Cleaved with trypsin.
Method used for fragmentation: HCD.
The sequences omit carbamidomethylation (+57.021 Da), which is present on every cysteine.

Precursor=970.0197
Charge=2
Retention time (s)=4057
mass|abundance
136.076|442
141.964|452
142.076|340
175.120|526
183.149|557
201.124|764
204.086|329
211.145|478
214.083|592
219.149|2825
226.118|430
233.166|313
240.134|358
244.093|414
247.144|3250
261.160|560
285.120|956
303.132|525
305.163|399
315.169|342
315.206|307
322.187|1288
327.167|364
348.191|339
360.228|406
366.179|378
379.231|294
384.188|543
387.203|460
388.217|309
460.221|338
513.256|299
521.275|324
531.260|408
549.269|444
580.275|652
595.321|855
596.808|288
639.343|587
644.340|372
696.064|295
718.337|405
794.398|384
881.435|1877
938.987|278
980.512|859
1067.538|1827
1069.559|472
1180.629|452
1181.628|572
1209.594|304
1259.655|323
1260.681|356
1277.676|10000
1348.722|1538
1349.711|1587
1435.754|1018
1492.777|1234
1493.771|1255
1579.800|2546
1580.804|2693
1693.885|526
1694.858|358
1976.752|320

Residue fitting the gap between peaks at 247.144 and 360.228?
A difference of 113.084 is observed; it matches leucine or isoleucine (L/I), residue mass 113.084.

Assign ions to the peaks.
175.120 (y_1); 183.149 (int. PL-CO); 201.124 (int. IS); 211.145 (int. PL); 219.149 (a_2); 233.166 (int. FI-CO); 247.144 (b_2); 261.160 (int. FI); 303.132 (int. SGSA); 305.163 (y_2-NH3); 322.187 (y_2); 348.191 (int. FIS); 360.228 (b_3); 580.275 (y_4); 639.343 (y_11 2+); 644.340 (b_7-H2O); 794.398 (y_6); 881.435 (y_7); 980.512 (y_8); 1067.538 (y_9); 1180.629 (y_10); 1181.628 (y_10 13C); 1259.655 (y_11-H2O); 1277.676 (y_11); 1348.722 (y_12); 1435.754 (y_13); 1492.777 (y_14); 1493.771 (y_14 13C); 1579.800 (y_15); 1580.804 (y_15 13C)

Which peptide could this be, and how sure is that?
VFISGSAPLSVSTIEEFR
Estimated probability: 99%

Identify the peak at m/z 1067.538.
The peak at m/z 1067.538 belongs to y_9, i.e. the last 9 residues (SVSTIEEFR), charge 1+.

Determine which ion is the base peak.
At m/z 1277.676: y_11, corresponding to the last 11 residues (PLSVSTIEEFR), charge 1+.

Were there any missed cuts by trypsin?
None present.

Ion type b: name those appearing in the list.
b2 and b3.